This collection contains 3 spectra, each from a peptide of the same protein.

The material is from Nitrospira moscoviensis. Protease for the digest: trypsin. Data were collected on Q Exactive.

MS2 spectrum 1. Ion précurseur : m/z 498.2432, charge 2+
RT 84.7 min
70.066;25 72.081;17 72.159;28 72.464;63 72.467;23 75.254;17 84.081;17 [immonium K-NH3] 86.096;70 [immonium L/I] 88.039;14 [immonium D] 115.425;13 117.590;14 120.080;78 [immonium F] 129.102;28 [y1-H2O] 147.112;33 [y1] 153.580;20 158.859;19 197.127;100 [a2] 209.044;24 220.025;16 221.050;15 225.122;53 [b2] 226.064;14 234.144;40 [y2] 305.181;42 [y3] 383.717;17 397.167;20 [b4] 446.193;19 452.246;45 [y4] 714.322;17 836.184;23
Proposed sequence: [Gln->pyro-Glu]-QLDGFFASK (almost certain)

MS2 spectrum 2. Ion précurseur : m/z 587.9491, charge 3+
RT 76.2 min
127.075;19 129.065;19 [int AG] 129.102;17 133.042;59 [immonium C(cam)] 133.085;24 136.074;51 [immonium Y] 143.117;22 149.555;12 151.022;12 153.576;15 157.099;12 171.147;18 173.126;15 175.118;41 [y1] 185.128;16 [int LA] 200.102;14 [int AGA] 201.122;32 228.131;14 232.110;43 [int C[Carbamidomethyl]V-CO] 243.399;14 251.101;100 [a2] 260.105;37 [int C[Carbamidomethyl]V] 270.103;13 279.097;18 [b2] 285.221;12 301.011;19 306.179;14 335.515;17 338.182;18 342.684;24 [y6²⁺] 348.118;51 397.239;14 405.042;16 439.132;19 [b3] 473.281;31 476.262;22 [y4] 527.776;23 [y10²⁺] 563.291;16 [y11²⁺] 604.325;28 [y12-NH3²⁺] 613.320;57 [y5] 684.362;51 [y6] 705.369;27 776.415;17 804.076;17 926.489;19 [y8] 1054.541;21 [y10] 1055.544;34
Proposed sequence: DYC[Carbamidomethyl]VVAGAELAHLGMR (almost certain)

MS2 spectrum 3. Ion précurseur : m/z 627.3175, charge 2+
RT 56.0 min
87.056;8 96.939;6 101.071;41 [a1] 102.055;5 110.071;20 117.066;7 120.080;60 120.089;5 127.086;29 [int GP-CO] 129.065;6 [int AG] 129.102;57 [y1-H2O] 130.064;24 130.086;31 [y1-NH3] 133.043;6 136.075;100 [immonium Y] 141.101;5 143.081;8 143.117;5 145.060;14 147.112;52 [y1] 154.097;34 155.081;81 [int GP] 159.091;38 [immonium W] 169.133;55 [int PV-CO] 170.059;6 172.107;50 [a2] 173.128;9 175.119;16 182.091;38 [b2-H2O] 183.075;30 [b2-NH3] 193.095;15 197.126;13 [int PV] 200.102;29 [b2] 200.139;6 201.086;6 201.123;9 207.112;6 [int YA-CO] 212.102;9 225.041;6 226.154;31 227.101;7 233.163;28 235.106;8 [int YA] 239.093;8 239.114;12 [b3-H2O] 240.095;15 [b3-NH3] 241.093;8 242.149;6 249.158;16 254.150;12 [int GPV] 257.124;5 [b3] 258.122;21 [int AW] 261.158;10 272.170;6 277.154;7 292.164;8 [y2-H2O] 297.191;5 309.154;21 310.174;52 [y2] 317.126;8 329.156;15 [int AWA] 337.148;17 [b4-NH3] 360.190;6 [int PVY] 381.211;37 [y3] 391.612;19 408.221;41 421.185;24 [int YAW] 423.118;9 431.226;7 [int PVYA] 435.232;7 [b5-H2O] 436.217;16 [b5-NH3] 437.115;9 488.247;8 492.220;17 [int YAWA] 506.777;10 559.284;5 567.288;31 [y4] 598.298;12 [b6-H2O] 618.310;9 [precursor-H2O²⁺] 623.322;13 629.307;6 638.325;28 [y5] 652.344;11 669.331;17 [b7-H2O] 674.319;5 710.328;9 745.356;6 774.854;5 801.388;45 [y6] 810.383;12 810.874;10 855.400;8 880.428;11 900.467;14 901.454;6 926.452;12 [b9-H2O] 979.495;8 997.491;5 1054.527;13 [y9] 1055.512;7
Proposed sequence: QAGPVYAWAYK (almost certain)

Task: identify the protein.
AmmeMemoRadiSam system protein B (NITMOv2_3296, A0A0K2GFQ7).

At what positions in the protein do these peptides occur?
QLDGFFASK (137-145), QAGPVYAWAYK (172-182), DYCVVAGAELAHLGMR (308-323).

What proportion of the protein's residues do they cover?
36 of 414 amino acid residues (9%).